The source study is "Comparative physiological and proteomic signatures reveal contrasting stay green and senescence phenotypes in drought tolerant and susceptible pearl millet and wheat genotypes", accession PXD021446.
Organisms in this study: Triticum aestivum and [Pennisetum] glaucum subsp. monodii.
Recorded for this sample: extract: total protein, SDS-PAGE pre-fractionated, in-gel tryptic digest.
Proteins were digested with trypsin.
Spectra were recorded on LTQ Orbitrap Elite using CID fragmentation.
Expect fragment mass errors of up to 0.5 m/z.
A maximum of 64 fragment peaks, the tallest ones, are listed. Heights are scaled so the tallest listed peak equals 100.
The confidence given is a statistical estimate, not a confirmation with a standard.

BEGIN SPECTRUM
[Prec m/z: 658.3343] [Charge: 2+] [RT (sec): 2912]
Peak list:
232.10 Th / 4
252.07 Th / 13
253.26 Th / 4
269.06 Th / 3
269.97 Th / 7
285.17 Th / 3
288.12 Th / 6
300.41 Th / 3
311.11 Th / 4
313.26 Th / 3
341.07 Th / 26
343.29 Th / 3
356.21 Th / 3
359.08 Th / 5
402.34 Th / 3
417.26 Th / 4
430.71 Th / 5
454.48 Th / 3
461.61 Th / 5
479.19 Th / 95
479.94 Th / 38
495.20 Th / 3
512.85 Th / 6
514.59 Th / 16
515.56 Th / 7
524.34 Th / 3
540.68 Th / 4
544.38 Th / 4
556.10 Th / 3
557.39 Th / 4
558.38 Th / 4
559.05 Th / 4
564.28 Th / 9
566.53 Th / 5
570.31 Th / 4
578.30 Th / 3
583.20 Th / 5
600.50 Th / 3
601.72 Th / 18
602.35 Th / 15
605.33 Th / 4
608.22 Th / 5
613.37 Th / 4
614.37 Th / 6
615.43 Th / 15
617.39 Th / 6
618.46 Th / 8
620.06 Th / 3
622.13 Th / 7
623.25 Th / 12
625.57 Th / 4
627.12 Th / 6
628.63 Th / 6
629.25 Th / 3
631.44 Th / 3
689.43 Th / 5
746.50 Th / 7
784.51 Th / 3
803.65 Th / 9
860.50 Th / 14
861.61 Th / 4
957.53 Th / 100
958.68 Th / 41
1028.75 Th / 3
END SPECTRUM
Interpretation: [Acetyl]-ASSAPGGGSGKIER
Confidence: 0.99
Mods: acetylation on the N-terminus; Mass error: +1.0 ppm; Explained intensity: 60%; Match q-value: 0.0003; Residues the ladder does not order: G10-K11, I12-R14
Assignments: 417.26 is y3, 602.35 is y5, 689.43 is y6, 746.50 is y7, 803.65 is y8, 860.50 is y9, 957.53 is y10, 479.19 is y10(2+), 514.59 is y11(2+), 601.72 is y13(2+), 288.12 is b3, 359.08 is b4, 570.31 is b7, 269.97 is b3-H2O, 341.07 is b4-H2O, 495.20 is b6-H2O, 861.61 is y9 isotope, 958.68 is y10 isotope